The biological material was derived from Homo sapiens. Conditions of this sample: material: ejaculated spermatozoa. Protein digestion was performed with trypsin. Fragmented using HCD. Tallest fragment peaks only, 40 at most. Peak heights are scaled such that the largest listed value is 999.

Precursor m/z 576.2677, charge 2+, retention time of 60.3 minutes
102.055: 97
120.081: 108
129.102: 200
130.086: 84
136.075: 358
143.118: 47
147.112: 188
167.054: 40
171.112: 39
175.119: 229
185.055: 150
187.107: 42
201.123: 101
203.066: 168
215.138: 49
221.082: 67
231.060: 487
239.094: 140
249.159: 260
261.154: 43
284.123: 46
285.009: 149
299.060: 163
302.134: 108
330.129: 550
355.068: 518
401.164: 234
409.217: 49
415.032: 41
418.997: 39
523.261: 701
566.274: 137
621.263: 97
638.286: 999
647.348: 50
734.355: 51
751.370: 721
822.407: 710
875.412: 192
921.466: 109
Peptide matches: {"DDVALN[Deamidated]NFSR": "probable, 95%"}
Monoisotopic mass: 1150.5255 Da | Mass error: -4.0 ppm | Share of listed intensity explained: 63% | Bonds covered: 7 of 9 | Source protein: Ferritin, mitochondrial (FTMT, Q8N4E7) | Protein's organism: Homo sapiens | Order not shown by the fragments: F8-S9
Assignments: 120.081 = F immonium; 143.118 = internal VA-CO; 171.112 = internal VA; 175.119 = y1; 203.066 = a2; 231.060 = b2; 302.134 = a3; 330.129 = b3; 401.164 = b4; 409.217 = y3; 523.261 = y4; 621.263 = y5-NH3; 638.286 = y5; 751.370 = y6; 822.407 = y7; 921.466 = y8